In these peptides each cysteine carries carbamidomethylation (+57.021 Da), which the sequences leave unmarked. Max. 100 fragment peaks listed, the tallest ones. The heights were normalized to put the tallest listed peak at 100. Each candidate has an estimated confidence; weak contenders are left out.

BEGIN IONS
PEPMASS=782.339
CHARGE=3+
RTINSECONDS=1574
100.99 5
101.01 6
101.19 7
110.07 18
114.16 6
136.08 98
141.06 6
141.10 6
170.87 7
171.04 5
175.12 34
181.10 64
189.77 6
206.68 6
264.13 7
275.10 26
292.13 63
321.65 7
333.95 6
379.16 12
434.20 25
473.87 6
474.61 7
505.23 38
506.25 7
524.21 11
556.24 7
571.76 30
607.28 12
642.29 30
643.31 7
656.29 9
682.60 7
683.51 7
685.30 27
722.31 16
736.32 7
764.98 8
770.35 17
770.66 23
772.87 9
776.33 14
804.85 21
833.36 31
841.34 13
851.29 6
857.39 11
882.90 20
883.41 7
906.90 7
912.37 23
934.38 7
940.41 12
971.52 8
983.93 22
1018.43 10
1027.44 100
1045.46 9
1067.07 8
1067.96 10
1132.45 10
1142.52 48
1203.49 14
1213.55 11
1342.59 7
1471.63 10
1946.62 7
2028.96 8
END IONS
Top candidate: YQSSDVGHEEAPSTSQHAGSDR, probability 0.99
Modifications: none | Elemental formula: C94H141N31O40 | Calculated mass: 2343.9952 Da | Explained intensity: 71% | Bond coverage: 17 of 21 | Neutral mass: 2343.995 Da | Order not shown by the fragments: Y1-Q2, S13-T14, G19-D21
Assigned peaks:
y1	175.12
y4	434.20
y5	505.23
y6	642.29
y6 2+	321.65
y7	770.35
y8	857.39
y10	1045.46
y11	1142.52
y11 2+	571.76
y12	1213.55
y12 2+	607.28
y13	1342.59
y14	1471.63
y14 2+	736.32
y15 2+	804.85
y16 2+	833.36
y17 2+	882.90
y18 2+	940.41
y19 2+	983.93
y20 2+	1027.44
b2	292.13
b3	379.16
b10	1132.45
b11	1203.49
y20-H2O 2+	1018.43
b2-NH3	275.10
b13-H2O 2+	685.30
b17-NH3 2+	912.37
a2	264.13
precursor-H2O 3+	776.33
immonium H	110.07
immonium Y	136.08

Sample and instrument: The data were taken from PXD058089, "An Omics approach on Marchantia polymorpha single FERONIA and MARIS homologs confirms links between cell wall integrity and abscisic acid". The sample analysed here came from Marchantia polymorpha. Proteolysis: trypsin. The instrument was Q Exactive Plus, and the fragmentation method was HCD.